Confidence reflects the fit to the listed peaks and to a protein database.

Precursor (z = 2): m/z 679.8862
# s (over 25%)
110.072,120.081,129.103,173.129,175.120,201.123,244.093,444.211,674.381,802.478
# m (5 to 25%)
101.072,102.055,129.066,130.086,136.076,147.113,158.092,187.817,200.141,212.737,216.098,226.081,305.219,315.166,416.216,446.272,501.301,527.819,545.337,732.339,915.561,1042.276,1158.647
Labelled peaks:
* 175.120 = y1
* 446.272 = y4
* 545.337 = y5
* 674.381 = y6
* 802.478 = y7
* 915.561 = y8
* 1158.647 = y10
* 201.123 = b2
* 315.166 = b3
* 444.211 = b4
* 158.092 = y1-NH3
* 173.129 = a2
* 416.216 = a4
* 216.098 = internal NE-CO
* 226.081 = internal NE-H2O
* 244.093 = internal NE
* 102.055 = imm. E
First choice: SLNEIKEVLASR 99%
Modifications: none; Cleavages seen: 8 of 11; Protein match: DNA-directed RNA polymerase subunit alpha (rpoA, Q0K645); Location: 297-308; Taxon: Cupriavidus necator; Residues the ladder does not order: S1-L2, L9-S11

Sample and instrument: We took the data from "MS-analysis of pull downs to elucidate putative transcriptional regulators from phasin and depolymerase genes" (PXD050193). The sample comes from Cupriavidus necator H16. Experimental condition: strain: Re2058/pCB113 (derived from H16); material: promoter pull-down eluate from crude protein extract; medium: mineral salts medium with canola oil and urea; treatment: promoter DNA pull-down. The protease here was trypsin. The instrument in this experiment was Q Exactive HF. Peaks come from MaxQuant's processed lists, in which most multiply charged fragments are given as 1+.